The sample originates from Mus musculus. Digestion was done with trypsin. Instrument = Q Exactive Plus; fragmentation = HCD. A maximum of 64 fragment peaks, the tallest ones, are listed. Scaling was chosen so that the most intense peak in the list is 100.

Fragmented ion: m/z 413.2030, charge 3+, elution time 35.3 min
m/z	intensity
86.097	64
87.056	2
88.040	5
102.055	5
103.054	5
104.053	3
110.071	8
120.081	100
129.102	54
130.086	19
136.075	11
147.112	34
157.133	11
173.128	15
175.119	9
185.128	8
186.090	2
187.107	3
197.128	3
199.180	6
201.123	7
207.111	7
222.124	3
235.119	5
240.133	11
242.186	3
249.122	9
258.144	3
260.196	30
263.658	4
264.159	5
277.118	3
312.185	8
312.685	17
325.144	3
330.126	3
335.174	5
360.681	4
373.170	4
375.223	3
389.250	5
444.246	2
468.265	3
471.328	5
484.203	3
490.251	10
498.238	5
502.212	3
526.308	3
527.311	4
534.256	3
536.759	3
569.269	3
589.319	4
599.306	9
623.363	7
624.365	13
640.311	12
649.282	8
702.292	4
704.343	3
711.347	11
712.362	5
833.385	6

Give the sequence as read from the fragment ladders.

The precursor sits at m/z 413.2030 with charge 3+, so the neutral mass is 1236.587 Da.

y ions: C-terminus first, starting mass water plus a proton (19.018):
y1 147.112: +128.094 = K
y2 260.196: +113.084 = L/I
y3 375.223: +115.027 = D
y4 490.251: +115.028 = D
y5 589.319: +99.068 = V
y6 704.343: +115.024 = D
y7 833.385: +129.042 = E
MH+ exceeds the last y ion by 404.21, corresponding to an open gap

b ions read from the N-terminal end; the starting point is a proton (1.007):
b2 277.118: +276.111 = a gap (could be E + F, in either order)
b4 534.256: +257.138 = a gap (could be E + K, or R + T, in either order)
b5 649.282: +115.026 = D

Given the precursor mass, the b ion at 277.118 and the y ion at 833.385 break bonds that are 128.10 apart: K

Sequence with mass gaps: (276.111 Da)KEDVDDLK. L is written for L/I.

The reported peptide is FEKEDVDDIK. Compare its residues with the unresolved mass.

276.111 Da is FE, whose residues add up to 276.111.
Peptide mass: 1236.587 Da (calculated).

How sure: near certain
Fragment annotation: Imm-F 120.081 | Imm-L/I 86.097 | y1-H2O 129.102 | y1 147.112 | y2 260.196 | y1-NH3 130.086 | int(EK-H2O) 240.133 | y4 490.251 | a2 249.122 | b5 649.282 | y7 833.385 | Imm-D 88.040 | Imm-E 102.055 | y5 589.319 | int(KED) 373.170 | y3 375.223 | y6 704.343 | b5++ 325.144 | b2 277.118 | int(DVD) 330.126 | y9-H2O++ 536.759 | y2-H2O 242.186 | int(EKED) 502.212 | int(EK) 258.144 | b4 534.256